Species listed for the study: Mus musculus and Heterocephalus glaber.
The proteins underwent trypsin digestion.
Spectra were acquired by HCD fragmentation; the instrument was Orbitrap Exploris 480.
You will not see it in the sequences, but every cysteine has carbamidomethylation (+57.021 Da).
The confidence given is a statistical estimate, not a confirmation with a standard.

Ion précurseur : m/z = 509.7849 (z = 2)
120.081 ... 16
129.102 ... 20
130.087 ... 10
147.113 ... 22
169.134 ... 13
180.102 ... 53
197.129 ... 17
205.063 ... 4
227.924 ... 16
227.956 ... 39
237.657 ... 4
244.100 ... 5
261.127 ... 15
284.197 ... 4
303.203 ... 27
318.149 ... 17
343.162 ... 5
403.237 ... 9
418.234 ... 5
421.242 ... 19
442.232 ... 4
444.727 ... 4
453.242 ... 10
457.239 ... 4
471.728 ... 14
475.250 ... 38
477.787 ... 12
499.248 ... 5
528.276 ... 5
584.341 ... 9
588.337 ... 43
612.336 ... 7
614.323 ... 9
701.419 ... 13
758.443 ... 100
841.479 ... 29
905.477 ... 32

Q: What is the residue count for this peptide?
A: The peptide is 10 residues long.

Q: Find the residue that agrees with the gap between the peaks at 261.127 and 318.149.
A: Observed 57.022, residue mass 57.021, matched to glycine (G).

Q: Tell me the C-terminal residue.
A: Lysine, i.e. K.

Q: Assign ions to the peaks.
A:
mz,ion
129.102,y1-H2O
130.087,y1-NH3
147.113,y1
197.129,b2-CH4SO
205.063,int. M[+15.9949]G
261.127,b2
284.197,int. GLL
303.203,y3
318.149,b3
343.162,int. LGDG
418.234,y4
421.242,y9-CH4SO++
444.727,y9-NH3++
453.242,y9++
457.239,y5-H2O
475.250,y5
477.787,p-CH4SO++
588.337,y6
701.419,y7
758.443,y8
841.479,y9-CH4SO
905.477,y9

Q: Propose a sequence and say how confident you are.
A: IM[+15.9949]GLLGDGVK (prob. 99%)

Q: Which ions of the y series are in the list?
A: y1, y3, y4, y5, y6, y7, y8 and y9.